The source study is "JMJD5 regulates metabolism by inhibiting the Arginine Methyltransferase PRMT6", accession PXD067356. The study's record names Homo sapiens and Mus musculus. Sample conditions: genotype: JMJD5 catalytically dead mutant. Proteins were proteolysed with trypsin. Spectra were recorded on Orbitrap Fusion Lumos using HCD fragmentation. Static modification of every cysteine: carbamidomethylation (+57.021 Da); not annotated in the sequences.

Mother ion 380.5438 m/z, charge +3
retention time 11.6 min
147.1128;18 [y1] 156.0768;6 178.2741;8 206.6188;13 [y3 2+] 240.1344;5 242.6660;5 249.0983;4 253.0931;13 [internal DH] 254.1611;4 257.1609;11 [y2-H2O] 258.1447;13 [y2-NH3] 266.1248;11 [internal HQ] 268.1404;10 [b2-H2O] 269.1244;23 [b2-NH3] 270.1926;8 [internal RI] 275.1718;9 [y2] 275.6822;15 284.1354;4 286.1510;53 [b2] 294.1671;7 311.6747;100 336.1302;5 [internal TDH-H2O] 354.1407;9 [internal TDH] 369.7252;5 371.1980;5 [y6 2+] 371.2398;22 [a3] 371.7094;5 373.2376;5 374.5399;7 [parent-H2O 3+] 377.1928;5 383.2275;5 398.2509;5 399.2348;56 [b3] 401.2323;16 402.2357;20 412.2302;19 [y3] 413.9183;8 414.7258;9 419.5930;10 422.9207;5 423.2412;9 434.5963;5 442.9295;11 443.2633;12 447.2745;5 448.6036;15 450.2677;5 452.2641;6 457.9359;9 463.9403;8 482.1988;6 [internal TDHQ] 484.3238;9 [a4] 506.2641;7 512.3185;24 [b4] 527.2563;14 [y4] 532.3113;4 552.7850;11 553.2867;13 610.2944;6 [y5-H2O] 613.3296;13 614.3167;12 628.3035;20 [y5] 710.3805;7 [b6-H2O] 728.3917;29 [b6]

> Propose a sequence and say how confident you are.
ERILTDHQK
P(correct): 99%

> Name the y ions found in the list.
y1, y2, y3, y4, y5 and y6.